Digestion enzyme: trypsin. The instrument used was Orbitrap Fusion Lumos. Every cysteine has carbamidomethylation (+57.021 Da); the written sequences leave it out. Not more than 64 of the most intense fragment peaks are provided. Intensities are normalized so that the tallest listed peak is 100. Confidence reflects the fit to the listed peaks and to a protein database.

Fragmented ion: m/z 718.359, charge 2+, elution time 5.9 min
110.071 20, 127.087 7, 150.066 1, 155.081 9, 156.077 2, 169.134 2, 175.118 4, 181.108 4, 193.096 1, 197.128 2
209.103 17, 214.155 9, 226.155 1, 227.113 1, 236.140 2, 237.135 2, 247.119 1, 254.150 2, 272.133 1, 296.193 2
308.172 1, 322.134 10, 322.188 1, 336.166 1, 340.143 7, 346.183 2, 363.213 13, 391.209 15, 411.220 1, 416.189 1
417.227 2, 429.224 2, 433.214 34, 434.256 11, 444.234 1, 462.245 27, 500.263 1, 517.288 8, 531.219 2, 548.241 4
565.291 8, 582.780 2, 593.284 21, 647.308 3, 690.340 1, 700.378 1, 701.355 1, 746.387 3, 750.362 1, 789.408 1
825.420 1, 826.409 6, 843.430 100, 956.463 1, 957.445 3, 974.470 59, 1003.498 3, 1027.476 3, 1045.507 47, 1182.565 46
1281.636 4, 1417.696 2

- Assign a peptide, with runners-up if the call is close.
  GPVHAMPVVDSGNR
Probability: 99%
Other possibilities: none

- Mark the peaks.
  H immonium 110.071, a2 127.087, b2 155.081, internal PV-28 169.134, y1 175.118, internal HA-28 181.108, internal PV 197.128, internal HA 209.103, a3 226.155, b3-18 236.140, internal VH 237.135, b3 254.150, y2-17 272.133, internal VHA 308.172, internal HAM 340.143, y3 346.183, a4 363.213, b4 391.209, internal PVVD 411.220, y4-17 416.189, y4 433.214, b5-18 444.234, b5 462.245, y5-17 531.219, y5 548.241, a6 565.291, y11-18^2+ 582.780, b6 593.284, y6 647.308, b7 690.340, b8 789.408, y8-18 825.420, y8-17 826.409, y8 843.430, y9-18 956.463, y9-17 957.445, y9 974.470, b10 1003.498, y10 1045.507, y11 1182.565, y12 1281.636

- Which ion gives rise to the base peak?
  The signal at m/z 843.430 is annotated y8: the last 8 residues (PVVDSGNR), charge 1+.